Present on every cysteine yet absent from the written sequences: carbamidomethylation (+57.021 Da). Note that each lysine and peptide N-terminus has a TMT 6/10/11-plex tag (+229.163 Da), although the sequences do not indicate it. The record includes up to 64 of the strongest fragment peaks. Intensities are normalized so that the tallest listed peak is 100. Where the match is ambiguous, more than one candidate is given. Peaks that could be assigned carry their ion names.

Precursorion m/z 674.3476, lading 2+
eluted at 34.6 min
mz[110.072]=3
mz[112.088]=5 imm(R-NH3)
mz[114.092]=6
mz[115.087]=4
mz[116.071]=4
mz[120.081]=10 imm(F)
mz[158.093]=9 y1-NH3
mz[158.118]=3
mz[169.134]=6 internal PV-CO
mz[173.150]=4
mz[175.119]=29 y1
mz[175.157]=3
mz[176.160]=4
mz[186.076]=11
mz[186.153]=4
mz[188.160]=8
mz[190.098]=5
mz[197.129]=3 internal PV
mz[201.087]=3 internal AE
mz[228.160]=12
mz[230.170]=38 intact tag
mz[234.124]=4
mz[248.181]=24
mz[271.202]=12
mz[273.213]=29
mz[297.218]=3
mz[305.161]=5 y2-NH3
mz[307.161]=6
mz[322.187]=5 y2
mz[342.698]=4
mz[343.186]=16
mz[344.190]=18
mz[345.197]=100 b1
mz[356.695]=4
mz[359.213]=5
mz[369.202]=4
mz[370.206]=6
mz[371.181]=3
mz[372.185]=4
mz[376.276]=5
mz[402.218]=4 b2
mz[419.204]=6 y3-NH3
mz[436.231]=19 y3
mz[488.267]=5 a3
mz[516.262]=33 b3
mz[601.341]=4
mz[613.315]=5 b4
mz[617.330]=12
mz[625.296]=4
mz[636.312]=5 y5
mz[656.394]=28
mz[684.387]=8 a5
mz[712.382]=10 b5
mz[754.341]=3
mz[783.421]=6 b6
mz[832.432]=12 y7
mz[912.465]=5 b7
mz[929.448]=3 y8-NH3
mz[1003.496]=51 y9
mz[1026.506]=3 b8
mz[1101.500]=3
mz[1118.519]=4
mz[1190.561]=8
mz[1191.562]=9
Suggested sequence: N(+0.98)GNPVAENFR
Estimated probability: 99%
Mods: deamidation on N1
Monoisotopic mass: 1346.6782 Da
Intensity explained: 57%
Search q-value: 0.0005
Source protein: Prostaglandin reductase 2 (Ptgr2, Q8VDQ1)
Residues: 15-24
Taxon: Mus musculus

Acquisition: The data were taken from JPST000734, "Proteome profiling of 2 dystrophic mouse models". The sample was sourced from Mus musculus. The sample: strain: C57BL/6 background; material: tibialis anterior muscle; health: mixed: healthy and Duchenne muscular dystrophy models; multiplexed genotypes: wild type, mdx, mdx52 (3 mice each); fraction: IEF fraction 22. The sample was digested using trypsin. These are HCD spectra acquired on Q Exactive.